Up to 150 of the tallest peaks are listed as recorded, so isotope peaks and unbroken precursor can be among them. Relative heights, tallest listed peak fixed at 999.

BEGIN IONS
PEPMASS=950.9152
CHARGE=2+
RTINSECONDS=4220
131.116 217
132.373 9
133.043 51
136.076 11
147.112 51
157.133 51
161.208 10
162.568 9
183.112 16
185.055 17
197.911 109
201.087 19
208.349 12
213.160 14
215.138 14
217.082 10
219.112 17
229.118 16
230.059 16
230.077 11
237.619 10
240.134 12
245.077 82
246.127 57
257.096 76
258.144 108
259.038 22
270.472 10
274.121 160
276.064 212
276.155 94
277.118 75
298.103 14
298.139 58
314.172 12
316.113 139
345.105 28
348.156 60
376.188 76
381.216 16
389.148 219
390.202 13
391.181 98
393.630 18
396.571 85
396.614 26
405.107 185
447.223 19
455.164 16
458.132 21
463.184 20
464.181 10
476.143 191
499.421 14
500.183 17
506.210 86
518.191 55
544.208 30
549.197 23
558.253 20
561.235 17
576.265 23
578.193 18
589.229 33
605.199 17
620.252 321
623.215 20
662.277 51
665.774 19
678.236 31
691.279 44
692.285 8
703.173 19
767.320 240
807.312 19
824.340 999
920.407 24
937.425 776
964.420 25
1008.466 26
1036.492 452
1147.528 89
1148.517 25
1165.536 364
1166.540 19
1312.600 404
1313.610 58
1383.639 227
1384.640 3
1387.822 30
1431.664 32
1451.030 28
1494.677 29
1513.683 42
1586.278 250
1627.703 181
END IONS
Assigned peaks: 133.043 (immonium C(cam)), 147.112 (y1), 201.087 (internal EA), 213.160 (internal VL), 217.082 (internal DE-CO), 219.112 (internal AF), 229.118 (internal EV), 230.077 (internal ND), 245.077 (internal DE), 246.127 (a2), 258.144 (y2-H2O), 274.121 (b2), 276.064 (internal C[Carbamidomethyl]D), 276.155 (y2), 277.118 (internal FE), 298.103 (internal DEA-H2O), 316.113 (internal DEA), 345.105 (internal NDD), 348.156 (internal EAF), 376.188 (internal FEV), 389.148 (b3), 391.181 (y3), 405.107 (internal C[Carbamidomethyl]DE), 447.223 (internal AFEV), 463.184 (internal DEAF), 476.143 (internal C[Carbamidomethyl]DEA), 500.183 (b4-H2O), 506.210 (y4), 518.191 (b4), 561.235 (a5), 589.229 (b5), 620.252 (y5), 767.320 (y6), 807.312 (y7-NH3), 824.340 (y7), 937.425 (y8), 1036.492 (y9), 1147.528 (y10-H2O), 1148.517 (y10-NH3), 1165.536 (y10), 1166.540 (y10 13C), 1312.600 (y11), 1313.610 (y11 13C), 1383.639 (y12), 1384.640 (y12 13C), 1494.677 (y13-H2O), 1627.703 (y14)
Best hit: LC[Carbamidomethyl]DEAFEVLGFNDDEK - 99%
Mods: carbamidomethylation on C2; Monoisotopic mass: 1899.8197 Da; Cleavages seen: 14 of 15; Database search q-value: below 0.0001; Measured neutral mass: 1899.816 Da

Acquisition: The sample analysed here came from Schistosoma mansoni. Conditions of this sample: material: esophageal fragment of adult worm; time: adult, 45 days after mouse infection. Digestion was done with trypsin. Which instrument? Q Exactive HF.